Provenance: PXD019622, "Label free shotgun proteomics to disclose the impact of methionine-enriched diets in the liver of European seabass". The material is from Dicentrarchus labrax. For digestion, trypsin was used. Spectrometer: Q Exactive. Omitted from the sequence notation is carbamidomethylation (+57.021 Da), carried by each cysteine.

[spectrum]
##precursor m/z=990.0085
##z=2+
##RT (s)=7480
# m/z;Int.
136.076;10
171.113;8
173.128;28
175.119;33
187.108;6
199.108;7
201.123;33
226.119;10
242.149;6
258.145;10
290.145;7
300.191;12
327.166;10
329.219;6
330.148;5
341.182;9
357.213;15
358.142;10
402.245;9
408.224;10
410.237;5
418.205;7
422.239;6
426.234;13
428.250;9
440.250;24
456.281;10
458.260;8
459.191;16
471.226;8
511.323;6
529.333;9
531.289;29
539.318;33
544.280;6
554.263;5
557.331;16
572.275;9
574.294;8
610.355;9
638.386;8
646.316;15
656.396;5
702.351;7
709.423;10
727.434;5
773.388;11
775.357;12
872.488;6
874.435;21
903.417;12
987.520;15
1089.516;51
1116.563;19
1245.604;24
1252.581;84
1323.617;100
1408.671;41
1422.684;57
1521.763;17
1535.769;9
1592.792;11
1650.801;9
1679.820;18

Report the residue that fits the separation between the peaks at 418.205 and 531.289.
With a residue mass of 113.084, leucine or isoleucine (L/I) matches the gap of 113.084.

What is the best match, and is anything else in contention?
TVVSGLVAYVSQEDLQDR (99%)

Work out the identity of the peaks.
- imm. Y, 136.076
- internal GL, 171.113
- a(2), 173.128
- y(1), 175.119
- internal VS, 187.108
- b(2), 201.123
- internal LQ, 242.149
- internal SGL, 258.145
- y(2), 290.145
- b(3), 300.191
- internal VSGL, 357.213
- y(3), 418.205
- b(5)-H2O, 426.234
- a(6), 529.333
- y(4), 531.289
- b(6)-H2O, 539.318
- b(6), 557.331
- b(7)-H2O, 638.386
- y(5), 646.316
- b(7), 656.396
- b(8)-H2O, 709.423
- b(8), 727.434
- y(6), 775.357
- b(9)-H2O, 872.488
- y(7), 903.417
- y(9), 1089.516
- y(10), 1252.581
- y(11), 1323.617
- y(12), 1422.684
- y(13), 1535.769
- y(14), 1592.792
- y(15), 1679.820

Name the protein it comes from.
Tyrosine--tRNA ligase (yars1, A0A8C4F954), residues 407 to 424.